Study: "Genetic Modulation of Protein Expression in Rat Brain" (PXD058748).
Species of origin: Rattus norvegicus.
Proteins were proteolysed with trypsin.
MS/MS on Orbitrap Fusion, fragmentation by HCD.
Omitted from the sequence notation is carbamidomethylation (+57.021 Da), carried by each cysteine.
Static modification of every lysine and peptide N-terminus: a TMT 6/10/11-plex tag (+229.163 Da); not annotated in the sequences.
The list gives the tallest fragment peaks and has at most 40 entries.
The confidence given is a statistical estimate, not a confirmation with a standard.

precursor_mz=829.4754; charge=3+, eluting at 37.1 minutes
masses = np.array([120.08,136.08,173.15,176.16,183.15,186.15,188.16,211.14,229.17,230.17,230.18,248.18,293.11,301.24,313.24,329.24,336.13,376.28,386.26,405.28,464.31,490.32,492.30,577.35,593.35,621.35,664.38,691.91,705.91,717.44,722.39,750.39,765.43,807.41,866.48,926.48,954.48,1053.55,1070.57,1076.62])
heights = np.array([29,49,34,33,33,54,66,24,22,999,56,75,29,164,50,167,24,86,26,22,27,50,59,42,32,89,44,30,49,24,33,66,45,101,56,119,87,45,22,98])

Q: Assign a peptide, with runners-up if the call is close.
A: VYEEGFVKPLTTSSNK
Posterior probability: 99%

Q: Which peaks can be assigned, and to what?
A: 376.28 [y1]; 490.32 [y2]; 577.35 [y3]; 664.38 [y4]; 765.43 [y5]; 866.48 [y6]; 1076.62 [y8]; 717.44 [y9^2]; 329.24 [b1]; 492.30 [b2]; 621.35 [b3]; 750.39 [b4]; 807.41 [b5]; 954.48 [b6]; 1053.55 [b7]; 705.91 [b8^2]; 301.24 [a1]; 464.31 [a2]; 593.35 [a3]; 722.39 [a4]; 926.48 [a6]; 183.15 [int(PL-28)]; 211.14 [int(PL)]; 293.11 [int(YE)]; 120.08 [imm(F)]; 136.08 [imm(Y)]; 230.17 [tag ion]

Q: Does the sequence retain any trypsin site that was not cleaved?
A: None present.

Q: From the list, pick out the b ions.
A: b1, b2, b3, b4, b5, b6, b7 and b8.